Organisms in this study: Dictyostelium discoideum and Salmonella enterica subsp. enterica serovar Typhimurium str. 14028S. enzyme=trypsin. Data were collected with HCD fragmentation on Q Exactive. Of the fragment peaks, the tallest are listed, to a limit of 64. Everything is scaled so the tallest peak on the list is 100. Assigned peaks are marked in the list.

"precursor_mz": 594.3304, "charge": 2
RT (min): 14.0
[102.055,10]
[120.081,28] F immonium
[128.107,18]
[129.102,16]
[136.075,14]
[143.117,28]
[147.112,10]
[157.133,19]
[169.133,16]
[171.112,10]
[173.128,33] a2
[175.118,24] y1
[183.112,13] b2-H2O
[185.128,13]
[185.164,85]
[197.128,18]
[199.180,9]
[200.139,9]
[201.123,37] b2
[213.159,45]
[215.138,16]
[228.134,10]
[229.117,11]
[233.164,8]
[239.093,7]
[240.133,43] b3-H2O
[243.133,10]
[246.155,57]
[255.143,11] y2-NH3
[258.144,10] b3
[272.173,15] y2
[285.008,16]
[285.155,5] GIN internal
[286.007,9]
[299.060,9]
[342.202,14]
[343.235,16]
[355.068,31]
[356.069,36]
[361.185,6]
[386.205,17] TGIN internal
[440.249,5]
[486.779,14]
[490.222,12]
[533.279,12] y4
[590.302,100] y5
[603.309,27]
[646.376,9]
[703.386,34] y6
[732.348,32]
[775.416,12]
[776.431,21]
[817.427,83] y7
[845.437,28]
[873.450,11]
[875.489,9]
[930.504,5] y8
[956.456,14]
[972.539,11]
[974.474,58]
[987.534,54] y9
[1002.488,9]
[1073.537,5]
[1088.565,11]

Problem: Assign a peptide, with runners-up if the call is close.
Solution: VTGINIGFNPR
Estimated confidence: 0.99

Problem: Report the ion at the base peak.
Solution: The peak at m/z 590.302 is y5: the last 5 residues (GFNPR), charge 1+.